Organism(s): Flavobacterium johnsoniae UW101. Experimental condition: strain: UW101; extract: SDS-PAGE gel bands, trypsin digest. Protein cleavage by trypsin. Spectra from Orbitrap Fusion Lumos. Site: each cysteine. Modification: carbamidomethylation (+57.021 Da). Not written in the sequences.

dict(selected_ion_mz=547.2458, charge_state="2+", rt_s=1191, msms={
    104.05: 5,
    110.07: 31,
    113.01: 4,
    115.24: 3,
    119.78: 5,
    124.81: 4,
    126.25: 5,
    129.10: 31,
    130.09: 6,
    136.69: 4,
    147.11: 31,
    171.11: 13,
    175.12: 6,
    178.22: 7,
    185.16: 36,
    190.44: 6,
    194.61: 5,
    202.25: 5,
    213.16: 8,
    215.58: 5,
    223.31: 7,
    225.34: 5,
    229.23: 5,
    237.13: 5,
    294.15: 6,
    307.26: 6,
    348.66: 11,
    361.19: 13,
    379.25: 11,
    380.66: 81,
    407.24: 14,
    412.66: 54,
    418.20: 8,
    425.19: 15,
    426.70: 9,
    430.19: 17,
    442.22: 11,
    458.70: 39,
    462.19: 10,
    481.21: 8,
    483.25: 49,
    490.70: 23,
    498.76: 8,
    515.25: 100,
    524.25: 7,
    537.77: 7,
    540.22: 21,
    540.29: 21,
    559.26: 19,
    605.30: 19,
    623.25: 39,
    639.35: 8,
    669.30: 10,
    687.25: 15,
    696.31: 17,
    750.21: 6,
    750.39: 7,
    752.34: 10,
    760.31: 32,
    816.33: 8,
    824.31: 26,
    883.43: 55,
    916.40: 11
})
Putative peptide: LGVHM[Oxidation]DM[Oxidation]MK (65%); LGVHM[Oxidation]DMM[Oxidation]K (35%)
The site of the modification is ambiguous.
Protein's organism: Flavobacterium johnsoniae; Measured neutral mass: 1092.477 Da
Ions assigned for the leading candidate:
mz,ion
147.11,y(1)
425.19,y(3)
540.22,y(4)
687.25,y(5)
824.31,y(6)
412.66,y(6)²⁺
462.19,y(7)²⁺
490.70,y(8)²⁺
171.11,b(2)
407.24,b(4)
669.30,b(6)
816.33,b(7)
129.10,y(1)-H2O
130.09,y(1)-NH3
361.19,y(3)-CH4SO
623.25,y(5)-CH4SO
760.31,y(6)-CH4SO
380.66,y(6)-CH4SO²⁺
430.19,y(7)-CH4SO²⁺
916.40,y(8)-CH4SO
458.70,y(8)-CH4SO²⁺
605.30,b(6)-CH4SO
752.34,b(7)-CH4SO
379.25,a(4)
515.25,parent-CH4SO²⁺
294.15,int GVH
104.05,imm. M
110.07,imm. H